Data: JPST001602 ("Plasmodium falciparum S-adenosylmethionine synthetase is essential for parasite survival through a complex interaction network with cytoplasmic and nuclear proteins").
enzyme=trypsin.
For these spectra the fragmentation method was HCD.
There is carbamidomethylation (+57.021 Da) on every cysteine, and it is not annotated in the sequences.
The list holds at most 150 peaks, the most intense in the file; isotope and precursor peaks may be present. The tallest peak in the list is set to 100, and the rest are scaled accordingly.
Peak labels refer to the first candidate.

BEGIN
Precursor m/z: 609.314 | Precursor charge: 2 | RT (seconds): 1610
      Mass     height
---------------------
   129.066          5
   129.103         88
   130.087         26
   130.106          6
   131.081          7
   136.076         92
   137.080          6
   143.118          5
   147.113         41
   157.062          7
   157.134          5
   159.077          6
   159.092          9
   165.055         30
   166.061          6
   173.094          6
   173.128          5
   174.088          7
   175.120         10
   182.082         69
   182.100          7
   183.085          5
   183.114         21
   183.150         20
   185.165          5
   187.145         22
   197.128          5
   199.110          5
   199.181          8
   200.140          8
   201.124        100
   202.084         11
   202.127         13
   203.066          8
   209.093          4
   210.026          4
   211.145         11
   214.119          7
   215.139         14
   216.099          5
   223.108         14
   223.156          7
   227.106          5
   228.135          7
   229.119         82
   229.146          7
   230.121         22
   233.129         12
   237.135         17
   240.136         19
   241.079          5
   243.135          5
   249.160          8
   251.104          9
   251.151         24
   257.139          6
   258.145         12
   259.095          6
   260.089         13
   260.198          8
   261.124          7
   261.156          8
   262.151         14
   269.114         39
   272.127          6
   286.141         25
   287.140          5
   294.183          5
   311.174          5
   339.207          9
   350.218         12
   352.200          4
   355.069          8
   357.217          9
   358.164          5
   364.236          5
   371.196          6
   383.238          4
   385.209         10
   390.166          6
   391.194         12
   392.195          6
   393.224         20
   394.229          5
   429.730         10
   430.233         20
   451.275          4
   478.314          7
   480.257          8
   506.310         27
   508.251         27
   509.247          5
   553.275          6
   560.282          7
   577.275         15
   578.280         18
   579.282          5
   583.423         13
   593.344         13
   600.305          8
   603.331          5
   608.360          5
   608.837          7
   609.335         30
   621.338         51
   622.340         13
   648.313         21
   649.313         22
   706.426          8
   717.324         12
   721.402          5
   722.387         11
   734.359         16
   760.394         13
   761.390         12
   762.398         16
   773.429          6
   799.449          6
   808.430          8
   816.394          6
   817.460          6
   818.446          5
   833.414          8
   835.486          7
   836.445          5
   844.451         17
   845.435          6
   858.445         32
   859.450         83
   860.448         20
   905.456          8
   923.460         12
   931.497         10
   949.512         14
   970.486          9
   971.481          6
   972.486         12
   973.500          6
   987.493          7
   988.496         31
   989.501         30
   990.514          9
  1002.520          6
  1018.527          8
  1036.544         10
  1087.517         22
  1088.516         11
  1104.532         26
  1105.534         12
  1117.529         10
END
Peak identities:
- y1, 182.08
- y2, 269.11
- y7, 833.41
- y10, 1104.53
- b2, 229.12
- b3, 286.14
- b4, 385.21
- b6, 621.34
- b6^2, 311.17
- b9, 949.51
- b10, 1036.54
- y2-H2O, 251.10
- y6-NH3, 717.32
- y7-NH3, 816.39
- y9-NH3, 972.49
- y10-NH3, 1087.52
- b6-H2O, 603.33
- b8-H2O, 817.46
- b9-H2O, 931.50
- b10-H2O, 1018.53
- a2, 201.12
- a3, 258.15
- a4, 357.22
- a6, 593.34
- precursor-H2O^2, 600.31
- DGV internal, 272.13
- VHI internal, 350.22
- HIT internal, 352.20
- DGVV internal, 371.20
- GVVH internal, 393.22
- Y immonium, 136.08
- Y immonium+i, 137.08
- y1+i, 183.09
- a2+i, 202.13
- b2+i, 230.12
- GVVH internal+i, 394.23
- b6+i, 622.34
- y10-NH3+i, 1088.52
- y10+i, 1105.53
Possible peptides:
1. IDGVVHITNSY [high]
Monoisotopic mass: 1216.6088 Da
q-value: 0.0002
Precursor neutral mass: 1216.613 Da
Cleavage: one end was not made by the enzyme